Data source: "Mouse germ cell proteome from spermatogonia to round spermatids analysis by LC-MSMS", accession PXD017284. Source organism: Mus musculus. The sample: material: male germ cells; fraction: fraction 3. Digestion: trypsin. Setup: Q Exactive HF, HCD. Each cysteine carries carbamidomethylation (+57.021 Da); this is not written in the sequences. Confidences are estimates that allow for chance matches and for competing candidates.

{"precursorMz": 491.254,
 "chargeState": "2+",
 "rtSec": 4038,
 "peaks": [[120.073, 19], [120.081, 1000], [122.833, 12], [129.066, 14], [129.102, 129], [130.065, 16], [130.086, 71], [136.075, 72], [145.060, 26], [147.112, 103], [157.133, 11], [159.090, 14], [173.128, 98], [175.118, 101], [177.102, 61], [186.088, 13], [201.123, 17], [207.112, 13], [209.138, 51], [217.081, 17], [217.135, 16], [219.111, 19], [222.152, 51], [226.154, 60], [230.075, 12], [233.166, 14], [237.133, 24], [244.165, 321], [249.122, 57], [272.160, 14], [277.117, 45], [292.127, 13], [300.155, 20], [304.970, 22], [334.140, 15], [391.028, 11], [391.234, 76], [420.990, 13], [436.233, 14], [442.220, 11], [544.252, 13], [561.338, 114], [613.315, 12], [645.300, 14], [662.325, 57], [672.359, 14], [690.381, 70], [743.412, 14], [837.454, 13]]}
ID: SGFEGLFPK
Certainty: 0.99
Monoisotopic mass: 980.4967 Da; Share of listed intensity explained: 71%; Bonds covered: 6 of 8; Protein match: E3 SUMO-protein ligase RanBP2 (Ranbp2, Q9ERU9); Measured neutral mass: 980.493 Da
Identified fragments: imm F at 120.081; y1-18 at 129.102; y1-17 at 130.086; b2 at 145.060; y1 at 147.112; y2-18 at 226.154; y2 at 244.165; int(FE-28) at 249.122; int(FE) at 277.117; b3 at 292.127; int(EGL) at 300.155; int(GFE) at 334.140; y3 at 391.234; y5 at 561.338; y6 at 690.381; y7 at 837.454